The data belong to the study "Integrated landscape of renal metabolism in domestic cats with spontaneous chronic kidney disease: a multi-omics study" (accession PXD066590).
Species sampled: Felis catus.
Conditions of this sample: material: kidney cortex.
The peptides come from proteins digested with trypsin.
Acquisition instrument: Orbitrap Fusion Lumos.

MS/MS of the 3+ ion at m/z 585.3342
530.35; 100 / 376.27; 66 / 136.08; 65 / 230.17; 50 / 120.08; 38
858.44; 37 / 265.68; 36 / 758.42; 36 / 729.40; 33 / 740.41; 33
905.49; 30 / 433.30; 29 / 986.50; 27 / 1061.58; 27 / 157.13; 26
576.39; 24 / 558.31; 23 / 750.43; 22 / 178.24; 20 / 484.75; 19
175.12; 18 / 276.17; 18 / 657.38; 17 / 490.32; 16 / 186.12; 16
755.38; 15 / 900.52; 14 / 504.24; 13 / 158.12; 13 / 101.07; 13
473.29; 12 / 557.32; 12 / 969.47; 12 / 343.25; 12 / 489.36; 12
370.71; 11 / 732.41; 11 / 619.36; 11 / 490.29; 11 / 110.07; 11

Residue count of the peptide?
12 residues.

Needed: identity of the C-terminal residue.
Lysine, K.

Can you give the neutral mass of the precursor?
The value is 1752.981 Da, the product of (m/z − 1.00728) and 3.

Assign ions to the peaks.
* 376.27 = y1 +K[TMT6plex]
* 433.30 = y2 +G
* 530.35 = y3 +P
* 265.68 = y3^2
* 750.43 = y5 +GY
* 558.31 = b3 +[TMT6plex]-QAE
* 657.38 = b4 +V
* 758.42 = b5 +T
* 905.49 = b6 +F
* 1061.58 = b8 +VG
* 740.41 = b5-H2O
* 101.07 = imm Q
* 120.08 = imm F
* 136.08 = imm Y
* 230.17 = cleaved tag

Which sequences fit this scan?
[TMT6plex]-QAEVTFVGYPGK[TMT6plex]
Reliability: 99%
Other candidates: none in contention

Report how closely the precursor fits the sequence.
The calculated m/z equals 585.3345; accordingly, the error equals -0.5 ppm.